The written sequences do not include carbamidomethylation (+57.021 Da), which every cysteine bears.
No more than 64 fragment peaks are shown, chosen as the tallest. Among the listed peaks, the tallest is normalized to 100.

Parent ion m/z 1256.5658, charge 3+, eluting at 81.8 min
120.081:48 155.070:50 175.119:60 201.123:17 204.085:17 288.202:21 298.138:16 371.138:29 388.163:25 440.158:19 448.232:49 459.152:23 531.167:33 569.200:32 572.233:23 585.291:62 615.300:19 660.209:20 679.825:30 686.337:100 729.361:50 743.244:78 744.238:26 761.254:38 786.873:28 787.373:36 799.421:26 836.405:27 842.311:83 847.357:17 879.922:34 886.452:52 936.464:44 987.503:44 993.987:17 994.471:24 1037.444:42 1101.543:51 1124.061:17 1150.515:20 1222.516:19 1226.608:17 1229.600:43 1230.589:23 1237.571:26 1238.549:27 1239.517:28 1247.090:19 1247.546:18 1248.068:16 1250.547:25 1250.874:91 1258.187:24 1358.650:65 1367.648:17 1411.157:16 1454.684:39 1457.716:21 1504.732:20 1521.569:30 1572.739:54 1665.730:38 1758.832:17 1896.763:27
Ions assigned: 120.081: immonium F; 175.119: y1; 201.123: int. TV; 288.202: y2; 371.138: b3; 448.232: y3; 531.167: b4; 585.291: y4; 615.300: y10^2; 660.209: b5; 679.825: y11^2; 686.337: y5; 729.361: y12^2; 743.244: b6-H2O; 761.254: b6; 786.873: y13^2; 787.373: y13^2+i; 799.421: y6; 836.405: y14^2; 842.311: b7-H2O; 879.922: y15^2; 886.452: y7; 936.464: y16^2; 987.503: y8; 1101.543: y9; 1124.061: y19^2; 1229.600: y10; 1237.571: y21-NH3^2; 1250.547: precursor-H2O^3; 1250.874: precursor-NH3^3; 1358.650: y11; 1367.648: y23^2; 1411.157: y24^2; 1454.684: y25^2; 1457.716: y12; 1521.569: b13; 1572.739: y13; 1758.832: y15; 1896.763: b16
Peptide call: CLN[Ammonia-loss]CETVSSKDEDFLDLSVDVEQNTSITHCLR (0.70)
Neutral mass: 3766.676 Da

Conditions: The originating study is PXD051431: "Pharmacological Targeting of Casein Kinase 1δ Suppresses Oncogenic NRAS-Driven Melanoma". The sample material stems from Homo sapiens. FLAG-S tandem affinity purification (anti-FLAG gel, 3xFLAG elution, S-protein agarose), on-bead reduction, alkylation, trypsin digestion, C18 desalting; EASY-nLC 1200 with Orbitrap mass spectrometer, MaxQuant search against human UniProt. Sample conditions: material: cells; treatment: bait: FLAG-S-USP46; extract: tandem affinity purification (anti-FLAG then S-protein). Cleavage enzyme: trypsin. These are HCD spectra acquired on Q Exactive.